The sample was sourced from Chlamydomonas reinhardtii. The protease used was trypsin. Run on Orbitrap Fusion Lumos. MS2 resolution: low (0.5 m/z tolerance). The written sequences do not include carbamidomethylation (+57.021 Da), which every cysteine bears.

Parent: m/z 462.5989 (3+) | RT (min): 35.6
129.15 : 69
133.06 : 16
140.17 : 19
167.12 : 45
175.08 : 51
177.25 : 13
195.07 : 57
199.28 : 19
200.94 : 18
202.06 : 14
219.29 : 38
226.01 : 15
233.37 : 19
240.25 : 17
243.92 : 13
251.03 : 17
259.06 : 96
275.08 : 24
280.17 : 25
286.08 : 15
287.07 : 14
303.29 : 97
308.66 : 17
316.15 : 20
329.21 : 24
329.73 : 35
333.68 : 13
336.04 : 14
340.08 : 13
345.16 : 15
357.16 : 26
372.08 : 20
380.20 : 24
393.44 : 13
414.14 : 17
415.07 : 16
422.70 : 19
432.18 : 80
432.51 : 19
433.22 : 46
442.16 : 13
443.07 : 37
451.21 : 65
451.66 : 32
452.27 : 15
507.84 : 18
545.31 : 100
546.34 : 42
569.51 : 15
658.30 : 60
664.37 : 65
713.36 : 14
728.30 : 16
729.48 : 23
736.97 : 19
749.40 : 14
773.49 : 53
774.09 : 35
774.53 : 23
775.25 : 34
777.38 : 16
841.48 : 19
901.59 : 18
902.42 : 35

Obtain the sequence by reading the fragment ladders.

Precursor m/z 462.5989, charge 3+, neutral mass 1384.775 Da.

Series: y; read from: C-terminus; start: water plus a proton (19.018):
y1 175.08: +156.06 = R
y2 303.29: +128.21 = K/Q
y3 432.18: +128.89 = E
y4 545.31: +113.13 = L/I
y5 658.30: +112.99 = L/I
y6 773.49: +115.19 = D
y7 901.59: +128.10 = K/Q
What remains between the final y ion and the whole peptide (MH+)? 484.19 = a gap of unknown composition

b ladder, read from the N-terminal end, beginning with a proton (1.007):
b2 259.06: +258.05 = a mass that would fit E + E
b3 372.08: +113.02 = L/I
b(n) 728.30: +356.22 = a gap of unknown composition
b(n) 841.48: +113.18 = L/I

The complement of y 901.59 lies 113.12 from b 372.08: L/I

So far the sequence reads [258.05 Da]LL(K/Q)DLLE(K/Q)R, with masses in place of the unread parts. Any L could be I.

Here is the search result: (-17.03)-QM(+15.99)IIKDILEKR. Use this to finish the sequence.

(-17.03)-QM(+15.99) weighs 258.067, for the gap of 258.05.
Calculated mass 1384.775 Da; observed 1384.775 Da.

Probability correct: 99%
Peak identities:
175.08: y1
259.06: b2
303.29: y2
329.73: y5++
372.08: b3
432.18: y3
451.21: y7++
507.84: y8++
545.31: y4
546.34: y4 iso1
658.30: y5
728.30: b6
773.49: y6
841.48: b7
901.59: y7